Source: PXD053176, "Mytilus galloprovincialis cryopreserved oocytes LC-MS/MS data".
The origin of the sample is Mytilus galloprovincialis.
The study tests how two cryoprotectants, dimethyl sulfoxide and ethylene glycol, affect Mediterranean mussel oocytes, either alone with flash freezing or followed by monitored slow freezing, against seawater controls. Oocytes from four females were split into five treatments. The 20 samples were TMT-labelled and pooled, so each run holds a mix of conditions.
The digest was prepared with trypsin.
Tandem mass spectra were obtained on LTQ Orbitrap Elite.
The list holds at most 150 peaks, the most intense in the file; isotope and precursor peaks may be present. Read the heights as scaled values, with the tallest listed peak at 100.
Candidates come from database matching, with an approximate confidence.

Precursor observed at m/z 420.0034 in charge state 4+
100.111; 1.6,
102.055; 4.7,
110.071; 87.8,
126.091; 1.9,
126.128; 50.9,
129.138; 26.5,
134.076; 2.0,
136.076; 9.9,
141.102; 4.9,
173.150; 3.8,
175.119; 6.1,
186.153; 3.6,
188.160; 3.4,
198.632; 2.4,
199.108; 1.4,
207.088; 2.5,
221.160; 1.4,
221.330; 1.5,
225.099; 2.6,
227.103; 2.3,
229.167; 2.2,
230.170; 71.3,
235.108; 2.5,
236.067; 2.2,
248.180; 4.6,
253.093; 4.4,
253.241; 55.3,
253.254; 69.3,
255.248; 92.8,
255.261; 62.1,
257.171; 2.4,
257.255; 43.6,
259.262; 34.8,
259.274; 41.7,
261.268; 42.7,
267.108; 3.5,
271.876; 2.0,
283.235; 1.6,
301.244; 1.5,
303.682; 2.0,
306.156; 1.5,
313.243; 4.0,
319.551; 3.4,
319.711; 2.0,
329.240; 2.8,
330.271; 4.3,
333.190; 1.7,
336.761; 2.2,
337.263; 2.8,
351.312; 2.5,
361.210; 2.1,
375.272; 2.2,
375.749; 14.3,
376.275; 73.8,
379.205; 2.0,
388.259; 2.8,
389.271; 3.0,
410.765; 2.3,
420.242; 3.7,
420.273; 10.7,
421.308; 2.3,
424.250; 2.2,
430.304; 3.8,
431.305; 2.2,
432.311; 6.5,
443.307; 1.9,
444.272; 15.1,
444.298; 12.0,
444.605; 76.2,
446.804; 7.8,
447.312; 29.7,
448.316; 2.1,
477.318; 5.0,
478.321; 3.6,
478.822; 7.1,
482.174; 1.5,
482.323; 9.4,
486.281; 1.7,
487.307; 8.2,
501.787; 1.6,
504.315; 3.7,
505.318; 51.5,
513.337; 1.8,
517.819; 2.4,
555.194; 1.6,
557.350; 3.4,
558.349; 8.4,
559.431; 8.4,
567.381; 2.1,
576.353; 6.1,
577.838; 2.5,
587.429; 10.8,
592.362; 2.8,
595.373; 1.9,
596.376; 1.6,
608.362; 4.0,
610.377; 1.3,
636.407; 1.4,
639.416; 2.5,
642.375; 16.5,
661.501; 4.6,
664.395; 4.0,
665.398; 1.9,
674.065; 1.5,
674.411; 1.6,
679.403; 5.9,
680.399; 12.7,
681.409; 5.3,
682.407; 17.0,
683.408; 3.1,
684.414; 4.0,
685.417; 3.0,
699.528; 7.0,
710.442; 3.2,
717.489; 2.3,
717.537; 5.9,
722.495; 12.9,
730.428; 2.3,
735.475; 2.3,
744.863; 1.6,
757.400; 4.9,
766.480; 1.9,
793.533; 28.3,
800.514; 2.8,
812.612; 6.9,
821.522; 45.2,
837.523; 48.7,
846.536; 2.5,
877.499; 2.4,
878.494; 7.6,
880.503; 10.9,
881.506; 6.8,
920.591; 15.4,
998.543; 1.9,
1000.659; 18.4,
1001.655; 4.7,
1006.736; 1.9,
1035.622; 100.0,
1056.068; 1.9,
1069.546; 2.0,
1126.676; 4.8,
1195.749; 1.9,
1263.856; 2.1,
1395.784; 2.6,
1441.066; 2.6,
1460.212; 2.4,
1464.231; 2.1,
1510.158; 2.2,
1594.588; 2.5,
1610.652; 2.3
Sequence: [TMT6plex]-K[TMT6plex]YAVDHEK[TMT6plex], 0.99
Modifications: a TMT 6/10/11-plex tag on the N-terminus, a TMT 6/10/11-plex tag on K1 and a TMT 6/10/11-plex tag on K8; Elemental formula: C68[13C]12H128N15[15N]3O20; Theoretical neutral mass: 1675.9866 Da; Matched intensity: 38%; Backbone bonds with an ion: 7 of 7; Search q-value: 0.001; Protein's organism: Mytilus galloprovincialis; Precursor neutral mass: 1675.984 Da; Order not shown by the fragments: none
Fragment matches:
102.055,imm. E
110.071,imm. H
126.128,tag reporter
129.138,tag reporter
136.076,imm. Y
230.170,whole tag
375.749,b2++
376.275,y1
379.205,y4++
487.307,y2-H2O
505.318,y2
559.431,a1
577.838,b6-H2O++
587.429,b1
642.375,y3
722.495,a2
757.400,y4
793.533,a3
821.522,b3
920.591,b4
1035.622,b5